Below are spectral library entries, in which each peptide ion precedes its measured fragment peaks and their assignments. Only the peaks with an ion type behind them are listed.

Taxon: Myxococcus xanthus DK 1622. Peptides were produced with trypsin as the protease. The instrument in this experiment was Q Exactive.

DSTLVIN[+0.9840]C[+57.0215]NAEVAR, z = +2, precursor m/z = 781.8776
175.119 19 y1
185.165 11 internal LV-CO
187.145 9 internal TL-CO
197.129 3 internal TL-H2O
201.123 18 internal IN[+0.9840]-CO
213.160 10 internal LV
215.139 13 internal TL
229.118 16 internal IN[+0.9840]
246.156 7 y2
286.103 73 b3-H2O
296.198 3 internal TLV-H2O
304.114 36 b3
314.210 2 internal TLV
328.188 3 internal VIN[+0.9840]
345.226 7 y3
371.192 3 internal AEVA
389.206 9 a4
399.187 46 b4-H2O
417.198 39 b4
488.273 3 a5
498.257 8 b5-H2O
516.270 18 b5
524.250 4 y9^2
545.305 3 y5
659.351 6 y6
819.375 30 y7
917.381 7 y8-NH3
934.406 74 y8
1029.490 4 y9-H2O
1047.491 100 y9
1146.560 35 y10
Estimated probability: 0.99

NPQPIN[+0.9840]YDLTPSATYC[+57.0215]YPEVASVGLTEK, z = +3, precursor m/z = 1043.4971
227.103 14 internal PE
238.119 13 internal PSA-H2O
256.129 7 internal PSA
296.106 7 internal YC[+57.0215]-CO
324.102 10 internal YC[+57.0215]
326.171 16 internal PIN[+0.9840]
340.163 16 b3
357.177 24 internal TPSA
377.203 11 y3
397.208 6 internal PEVA
454.228 7 internal QPIN[+0.9840]
489.233 5 internal PIN[+0.9840]Y
547.310 28 y5
550.297 9 b5
565.309 21 y11^2
604.260 5 internal PIN[+0.9840]YD
646.378 8 y6
646.839 6 y12^2
665.327 5 b6
733.410 19 y7
804.447 27 y8
828.383 7 b7
903.518 14 y9
943.424 8 b8
1032.550 8 y10
1056.498 12 b9
1129.610 100 y11
1139.533 16 b10-H2O
1157.547 45 b10
1292.670 27 y12
1412.672 5 b13
1452.704 25 y13
1495.705 9 b14-H2O
1513.718 6 b14
1615.767 10 y14
1716.830 5 y15
Estimated probability: 0.95

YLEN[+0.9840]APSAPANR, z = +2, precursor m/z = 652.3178
102.055 6 imm. E
136.076 59 imm. Y
159.076 4 internal SA
167.082 3 internal PS-H2O
175.119 9 y1
185.092 4 internal PS
215.140 3 internal LE-CO
243.134 5 internal LE
249.160 77 a2
277.155 34 b2
298.102 4 internal EN[+0.9840]A-H2O
316.114 5 internal EN[+0.9840]A
356.690 22 y7^2
406.198 7 b3
429.200 3 internal LEN[+0.9840]A
440.225 4 y4-NH3
457.252 21 y4
528.290 8 y5
615.322 7 y6
695.350 4 y7-NH3
712.374 100 y7
783.411 25 y8
898.439 25 y9
1009.473 4 y10-H2O
1027.481 24 y10
Estimated probability: 0.99

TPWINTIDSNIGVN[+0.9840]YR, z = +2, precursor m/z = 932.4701
136.076 9 imm. Y
159.092 100 imm. W
171.113 30 a2
175.119 20 y1
199.108 23 b2
216.098 4 internal NT
256.146 12 internal PW-CO
272.176 24 internal WI-CO
284.139 32 internal PW
300.170 6 internal WI
311.172 4 internal INT-H2O
329.182 4 internal INT
338.182 93 y2
367.177 6 b3-H2O
385.187 74 b3
397.224 11 internal PWI
414.215 4 internal WIN
453.208 16 y3
470.274 12 a4
498.271 18 b4
511.268 5 internal PWIN
594.306 4 b5-H2O
595.296 3 b5-NH3
609.302 16 y5
612.315 8 b5
695.359 5 b6-H2O
713.358 3 b6
722.386 7 y6
881.946 5 y15^2
923.462 44 y8
1038.491 40 y9
1151.578 23 y10
1252.620 30 y11
1348.647 5 y12-H2O
1366.665 74 y12
1462.727 5 y13-NH3
1479.747 35 y13
1665.827 15 y14
Estimated probability: 0.99